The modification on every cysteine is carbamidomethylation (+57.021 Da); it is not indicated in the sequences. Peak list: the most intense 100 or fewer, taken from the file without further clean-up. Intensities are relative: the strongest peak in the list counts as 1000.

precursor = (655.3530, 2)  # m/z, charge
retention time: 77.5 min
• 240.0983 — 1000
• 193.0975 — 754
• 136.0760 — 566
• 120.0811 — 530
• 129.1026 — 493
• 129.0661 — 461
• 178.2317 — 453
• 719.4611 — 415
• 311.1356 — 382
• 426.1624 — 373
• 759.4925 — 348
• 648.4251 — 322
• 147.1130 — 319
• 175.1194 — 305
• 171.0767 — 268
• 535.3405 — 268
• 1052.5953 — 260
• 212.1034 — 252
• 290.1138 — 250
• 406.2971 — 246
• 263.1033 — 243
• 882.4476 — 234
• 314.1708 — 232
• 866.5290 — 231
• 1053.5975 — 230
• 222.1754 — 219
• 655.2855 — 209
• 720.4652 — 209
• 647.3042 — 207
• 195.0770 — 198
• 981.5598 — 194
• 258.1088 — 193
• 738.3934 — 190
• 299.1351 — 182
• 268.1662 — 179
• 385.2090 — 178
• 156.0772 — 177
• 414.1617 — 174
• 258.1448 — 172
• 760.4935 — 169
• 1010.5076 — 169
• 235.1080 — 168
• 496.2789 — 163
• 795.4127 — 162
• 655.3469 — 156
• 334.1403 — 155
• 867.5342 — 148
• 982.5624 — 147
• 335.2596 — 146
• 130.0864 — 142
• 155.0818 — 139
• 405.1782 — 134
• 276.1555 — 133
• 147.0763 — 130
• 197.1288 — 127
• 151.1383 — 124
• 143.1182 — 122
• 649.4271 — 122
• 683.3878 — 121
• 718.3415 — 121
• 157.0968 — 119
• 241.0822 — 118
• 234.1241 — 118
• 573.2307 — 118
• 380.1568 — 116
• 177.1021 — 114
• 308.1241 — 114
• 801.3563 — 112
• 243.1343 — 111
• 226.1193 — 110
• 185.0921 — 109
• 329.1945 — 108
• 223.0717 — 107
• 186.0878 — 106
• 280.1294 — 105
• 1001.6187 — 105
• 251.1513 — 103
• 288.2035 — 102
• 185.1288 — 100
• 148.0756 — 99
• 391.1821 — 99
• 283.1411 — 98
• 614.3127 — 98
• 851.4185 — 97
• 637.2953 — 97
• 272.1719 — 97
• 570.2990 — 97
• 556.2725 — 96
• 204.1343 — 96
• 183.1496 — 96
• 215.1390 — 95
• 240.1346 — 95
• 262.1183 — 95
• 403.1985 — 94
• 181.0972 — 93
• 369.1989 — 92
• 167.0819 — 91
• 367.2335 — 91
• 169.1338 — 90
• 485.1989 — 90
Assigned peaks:
| m/z | ion |
|---|---|
| 151.1383 | y1 +K[Label:2H(4)] |
| 222.1754 | y2 +A |
| 335.2596 | y3 +L |
| 406.2971 | y4 +A |
| 535.3405 | y5 +E |
| 648.4251 | y6 +I |
| 719.4611 | y7 +A |
| 866.5290 | y8 +F |
| 981.5598 | y9 +D |
| 1052.5953 | y10 +A |
| 258.1088 | b2 +EQ |
| 240.0983 | b2-H2O |
| 241.0822 | b2-NH3 |
| 311.1356 | b3-H2O |
| 426.1624 | b4-H2O |
| 573.2307 | b5-H2O |
| 314.1708 | internal AIE |
| 334.1403 | internal ADF |
| 385.2090 | internal AIEA |
| 405.1782 | internal ADFA |
| 120.0811 | immonium F |
| 649.4271 | y6+i |
| 720.4652 | y7+i |
| 867.5342 | y8+i |
| 982.5624 | y9+i |
| 1053.5975 | y10+i |
Candidates:
1. EQADFAIEALAK[Label:2H(4)], probability 0.99
Modified residues: a SILAC label on K12
Mass error: +3.9 ppm
Explained intensity: 35%
Bonds covered: 10 of 11
Order taken from the database: E1-Q2

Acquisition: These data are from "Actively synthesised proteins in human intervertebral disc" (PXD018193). Sample organism: Homo sapiens. Recorded for this sample: material: nucleus pulposus; clinical group: adolescent idiopathic scoliosis (young, non-degenerated); treatment: ex vivo explant culture with heavy arginine and lysine in hypoxia (1% oxygen); time: 7 days; medium: arginine- and lysine-free alpha-MEM with 10% dialysed FBS, Arg6 and Lys4. The digesting enzyme was trypsin. Recorded with HCD fragmentation (instrument: Orbitrap Fusion Lumos).